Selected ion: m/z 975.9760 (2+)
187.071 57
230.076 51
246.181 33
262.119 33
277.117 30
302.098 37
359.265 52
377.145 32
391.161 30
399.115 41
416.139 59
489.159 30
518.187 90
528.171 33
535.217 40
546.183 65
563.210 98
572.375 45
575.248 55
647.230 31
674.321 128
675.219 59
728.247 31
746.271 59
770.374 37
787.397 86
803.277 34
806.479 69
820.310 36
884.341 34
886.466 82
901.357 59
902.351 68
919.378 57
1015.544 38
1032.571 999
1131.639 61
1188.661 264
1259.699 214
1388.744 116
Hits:
1. GEDNFEAGVPESFNVLVK (0.99)
Calculated monoisotopic mass: 1949.9371 Da; Intensity explained: 80%; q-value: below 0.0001; From protein: DNA-directed RNA polymerase subunit beta (rpoB, A1B015); Location: 1347-1364; Organism: Paracoccus denitrificans; Observed mass: 1949.937 Da
What each peak is:
187.071 57 b2
230.076 51 int(DN)
246.181 33 y2
262.119 33 int(NF)
277.117 30 int(FE)
302.098 37 b3
359.265 52 y3
377.145 32 int(DNF)
391.161 30 int(NFE)
399.115 41 b4-17
416.139 59 b4
489.159 30 unknown
518.187 90 unknown
528.171 33 unknown
535.217 40 a5
546.183 65 b5-17
563.210 98 b5
572.375 45 y5
575.248 55 int(PESFN)
647.230 31 unknown
674.321 128 unknown
675.219 59 b6-17
728.247 31 unknown
746.271 59 unknown
770.374 37 unknown
787.397 86 unknown
803.277 34 b8-17
806.479 69 y7
820.310 36 b8
884.341 34 unknown
886.466 82 unknown
901.357 59 unknown
902.351 68 b9-17
919.378 57 b9
1015.544 38 y9-17
1032.571 999 y9
1131.639 61 y10
1188.661 264 y11
1259.699 214 y12
1388.744 116 y13

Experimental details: The specimen is from Paracoccus denitrificans SD1. The sample: material: cells. The peptides result from digestion with trypsin. Instrument = Orbitrap Exploris 480; fragmentation = HCD.